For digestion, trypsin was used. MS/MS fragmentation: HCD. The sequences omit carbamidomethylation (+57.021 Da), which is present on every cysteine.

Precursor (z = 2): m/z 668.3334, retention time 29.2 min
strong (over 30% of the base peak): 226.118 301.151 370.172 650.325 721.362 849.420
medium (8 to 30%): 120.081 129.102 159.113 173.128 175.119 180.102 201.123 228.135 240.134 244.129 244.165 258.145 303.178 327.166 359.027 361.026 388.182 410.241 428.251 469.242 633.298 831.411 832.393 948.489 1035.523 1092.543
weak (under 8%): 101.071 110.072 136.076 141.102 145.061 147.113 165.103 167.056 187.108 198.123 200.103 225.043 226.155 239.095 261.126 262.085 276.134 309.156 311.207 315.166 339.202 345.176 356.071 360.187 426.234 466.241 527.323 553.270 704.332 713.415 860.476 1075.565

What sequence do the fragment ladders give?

The precursor appears at m/z 668.3334 with charge 2+; its neutral mass is 1334.652 Da.

From a start of water plus a proton (19.018), the y ions read from the C-terminal end:
y1 175.119: +156.101 = R
y 303.178: +128.059 = a gap that could be Q, or A + G
y 466.241: +163.063 = Y
y 553.270: +87.029 = S
y 650.325: +97.055 = P
y 721.362: +71.037 = A
y 849.420: +128.058 = Q
y 948.489: +99.069 = V
y 1035.523: +87.034 = S
y 1092.543: +57.020 = G
Step from the last y ion to MH+: 243.12 = a gap that could be D + K, or G + W, or R + S

Take a proton (1.007) as the start and read the b series from the N-terminus:
b2 244.129: +243.122 = a gap that could be D + K, or R + S
b3 301.151: +57.022 = G
b4 388.182: +87.031 = S

Sequence with mass gaps: <gap 243.122>GSVQAPSY<gap 128.059>R.

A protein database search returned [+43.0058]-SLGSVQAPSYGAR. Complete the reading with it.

243.122: [+43.0058]-SL, 243.122 by calculation
128.059: GA, 128.059 by calculation
Its calculated mass is 1334.658 Da, and the precursor gives 1334.652.

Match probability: 0.99
What each peak is: 101.071 is immonium Q | 136.076 is immonium Y | 145.061 is internal-GS | 159.113 is internal-SV-28 | 175.119 is y1 | 187.108 is internal-SV | 200.103 is internal-QA | 226.118 is b2-18 | 228.135 is internal-VQ | 240.134 is internal-LGS-18 | 244.129 is b2 | 258.145 is internal-LGS | 301.151 is b3 | 303.178 is y3 | 315.166 is internal-SVQ | 360.187 is a4 | 370.172 is b4-18 | 388.182 is b4 | 466.241 is y4 | 469.242 is b5-18 | 553.270 is y5 | 633.298 is y6-17 | 650.325 is y6 | 704.332 is y7-17 | 721.362 is y7 | 831.411 is y8-18 | 832.393 is y8-17 | 849.420 is y8 | 948.489 is y9 | 1035.523 is y10 | 1092.543 is y11